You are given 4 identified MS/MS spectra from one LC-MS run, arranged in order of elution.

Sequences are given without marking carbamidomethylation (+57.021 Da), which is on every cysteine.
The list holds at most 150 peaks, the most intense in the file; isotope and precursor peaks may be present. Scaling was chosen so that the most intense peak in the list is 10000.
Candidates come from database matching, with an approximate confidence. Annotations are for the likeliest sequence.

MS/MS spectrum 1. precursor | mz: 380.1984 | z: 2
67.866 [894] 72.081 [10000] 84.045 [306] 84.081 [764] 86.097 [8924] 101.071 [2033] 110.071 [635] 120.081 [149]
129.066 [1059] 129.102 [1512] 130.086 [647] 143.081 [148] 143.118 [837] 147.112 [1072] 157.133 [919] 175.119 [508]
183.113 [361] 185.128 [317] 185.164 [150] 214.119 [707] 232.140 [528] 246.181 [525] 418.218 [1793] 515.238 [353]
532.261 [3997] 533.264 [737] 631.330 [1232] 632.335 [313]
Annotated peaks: imm(V) (72.081), a2 (101.071), b2 (129.066), y1 (175.119), internal VN (214.119), y2 (232.140), y3 (418.218), y4-NH3 (515.238), y4 (532.261), y4 iso1 (533.264), y5 (631.330), y5 iso1 (632.335)
Peptide: GAVNWGR, very high
Modified residues: none; Molecular formula: C33H50N12O9; Backbone bonds with an ion: 5 of 6; Residues whose order the peaks leave open: G1-A2

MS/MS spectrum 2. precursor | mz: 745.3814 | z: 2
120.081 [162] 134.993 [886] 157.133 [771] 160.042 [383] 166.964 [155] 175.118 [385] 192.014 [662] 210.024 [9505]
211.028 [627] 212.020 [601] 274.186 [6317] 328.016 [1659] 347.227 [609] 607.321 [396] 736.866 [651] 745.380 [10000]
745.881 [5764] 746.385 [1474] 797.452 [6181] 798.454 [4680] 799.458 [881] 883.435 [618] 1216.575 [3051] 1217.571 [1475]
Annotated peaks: imm(F) (120.081), y1 (175.118), y2 (274.186), y5 (607.321), p-NH3++ (736.866), p++ (745.380), p++ iso1 (745.881), p++ iso2 (746.385), b8 (883.435), b11 (1216.575), b11 iso1 (1217.571)
Peptide: RPGMINVDFADVR, high
Modified residues: none; Molecular formula: C64H104N20O19S; Backbone bonds with an ion: 3 of 12; Residues whose order the peaks leave open: R1-D8, F9-D11

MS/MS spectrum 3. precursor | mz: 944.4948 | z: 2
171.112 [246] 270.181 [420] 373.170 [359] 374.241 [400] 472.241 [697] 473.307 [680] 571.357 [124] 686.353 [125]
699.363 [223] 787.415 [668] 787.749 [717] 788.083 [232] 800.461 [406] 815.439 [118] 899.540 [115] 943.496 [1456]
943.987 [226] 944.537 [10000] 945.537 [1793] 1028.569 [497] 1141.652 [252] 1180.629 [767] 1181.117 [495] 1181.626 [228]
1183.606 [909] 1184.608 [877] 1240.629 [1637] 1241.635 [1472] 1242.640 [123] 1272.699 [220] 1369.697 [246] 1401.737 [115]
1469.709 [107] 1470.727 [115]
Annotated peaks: y5 (571.357), y7 (800.461), y8 (899.540), y9 (1028.569), y10 (1141.652), y11 (1272.699), y12 (1401.737)
Peptide: SVTGAAEMLEVTQPVVTR, high
Modified residues: none; Molecular formula: C80H138N22O28S; Backbone bonds with an ion: 7 of 17; Residues whose order the peaks leave open: S1-A6, T12-Q13, P14-R18
Likely interfering peptide: VAVFTQGPAAEAALAAGADR, charge 2, m/z 943.49; its peaks: b2 (171.112), b3 (270.181), y9 (815.439), y13 (1183.606), y14 (1240.629)

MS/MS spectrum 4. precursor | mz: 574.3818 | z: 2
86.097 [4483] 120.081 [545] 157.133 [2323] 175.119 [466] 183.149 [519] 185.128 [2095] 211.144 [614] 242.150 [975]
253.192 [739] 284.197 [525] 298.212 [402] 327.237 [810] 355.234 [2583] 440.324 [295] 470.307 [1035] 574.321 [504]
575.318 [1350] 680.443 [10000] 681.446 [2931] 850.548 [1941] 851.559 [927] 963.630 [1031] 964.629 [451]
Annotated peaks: imm(L/I) (86.097), a2 (157.133), y1 (175.119), internal LP-CO (183.149), b2 (185.128), internal LP (211.144), internal ILG (284.197), b3 (298.212), a4 (327.237), b4 (355.234), y4 (470.307), y6 (680.443), y6 iso1 (681.446), y8 (850.548), y9 (963.630), y9 iso1 (964.629)
Peptide: AILGLPIPVVR, very high
Modified residues: none; Molecular formula: C55H98N14O12; Backbone bonds with an ion: 6 of 10; Residues whose order the peaks leave open: A1-I2, P6-I7, P8-V10

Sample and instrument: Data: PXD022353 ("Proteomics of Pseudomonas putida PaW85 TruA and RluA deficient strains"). Material from Pseudomonas putida KT2440 was analysed. Sample conditions: strain: PaW85 (KT2440 isogenic); material: whole cells; genotype: rluA deletion; medium: M9 glucose + casamino acids; time: mid-log phase. Protease for the digest: trypsin. These spectra were measured on LTQ Orbitrap XL.